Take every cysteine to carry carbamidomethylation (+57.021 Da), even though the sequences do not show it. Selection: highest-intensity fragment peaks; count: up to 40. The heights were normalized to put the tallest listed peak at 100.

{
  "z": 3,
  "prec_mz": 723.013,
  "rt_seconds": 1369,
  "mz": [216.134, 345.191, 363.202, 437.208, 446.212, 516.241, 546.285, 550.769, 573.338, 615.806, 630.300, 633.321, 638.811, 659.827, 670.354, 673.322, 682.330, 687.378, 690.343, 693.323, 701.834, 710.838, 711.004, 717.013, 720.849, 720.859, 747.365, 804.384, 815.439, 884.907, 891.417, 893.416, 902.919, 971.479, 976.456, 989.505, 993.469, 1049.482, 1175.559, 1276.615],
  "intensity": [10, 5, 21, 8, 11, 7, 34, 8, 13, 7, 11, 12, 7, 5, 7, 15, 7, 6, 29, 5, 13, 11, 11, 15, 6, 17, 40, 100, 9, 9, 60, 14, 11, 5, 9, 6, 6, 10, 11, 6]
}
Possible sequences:
#1 SKFPLNQSSEGTSGGGSPNSTK (prob. 99%)
Molecular formula: C89H143N27O36; Share of listed intensity explained: 86%; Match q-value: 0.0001; Residues the ladder does not order: S1-K2, P4-L5, P18-K22
Ions assigned: 546.285 y5; 633.321 y6; 690.343 y7; 747.365 y8; 804.384 y9; 891.417 y10; 446.212 y10++; 1049.482 y12; 902.919 y19++; 976.456 y20++; 216.134 b2; 363.202 b3; 573.338 b5; 687.378 b6; 815.439 b7; 989.505 b9; 1175.559 b11; 1276.615 b12; 638.811 b12++; 682.330 b13++; 710.838 b14++; 673.322 y7-NH3; 437.208 y10-H2O++; 516.241 y12-H2O++; 345.191 b3-H2O; 670.354 b6-NH3; 550.769 b10-H2O++; 630.300 b12-NH3++; 701.834 b14-H2O++; 717.013 parent-H2O+++

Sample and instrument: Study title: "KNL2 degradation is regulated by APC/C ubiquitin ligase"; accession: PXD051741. Origin (species): Arabidopsis thaliana. Recorded for this sample: extract: IgG bead affinity purification, in-gel tryptic digest. Digest: trypsin. Analysis was carried out on maXis.